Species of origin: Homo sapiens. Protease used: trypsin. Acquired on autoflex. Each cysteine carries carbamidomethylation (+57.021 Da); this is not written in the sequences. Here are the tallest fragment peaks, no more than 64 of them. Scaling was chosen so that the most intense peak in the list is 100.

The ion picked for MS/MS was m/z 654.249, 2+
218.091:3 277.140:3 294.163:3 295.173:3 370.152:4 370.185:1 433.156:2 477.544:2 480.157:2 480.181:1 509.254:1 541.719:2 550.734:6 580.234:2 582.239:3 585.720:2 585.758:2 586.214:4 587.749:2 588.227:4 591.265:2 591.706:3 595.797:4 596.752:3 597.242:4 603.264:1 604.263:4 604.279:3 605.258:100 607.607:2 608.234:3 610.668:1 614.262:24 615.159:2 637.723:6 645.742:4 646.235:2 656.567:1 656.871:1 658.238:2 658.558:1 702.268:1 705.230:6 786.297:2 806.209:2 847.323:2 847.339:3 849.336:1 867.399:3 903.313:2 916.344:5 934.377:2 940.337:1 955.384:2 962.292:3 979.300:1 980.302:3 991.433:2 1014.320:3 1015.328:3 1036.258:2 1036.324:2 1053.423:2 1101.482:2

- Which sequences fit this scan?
  HRS[+79.9663]EDCGGGPR 0.99

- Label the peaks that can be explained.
  b2-NH3+ 277.14, b2+ 294.16, y10++ 585.72, y6+ 603.26, prec-H3PO4++ 605.26, prec-NH3++ 645.74, b5+ 705.23, y8+ 847.34, y9-H3PO4+ 916.34, b8-NH3+ 962.29, b8+ 979.30, y9+ 1014.32, y9+ 13C 1015.33, b9+ 1036.32

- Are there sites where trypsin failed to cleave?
  No cut occurred after R2, so the count is 1.

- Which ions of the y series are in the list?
  y6, y8, y9 and y10.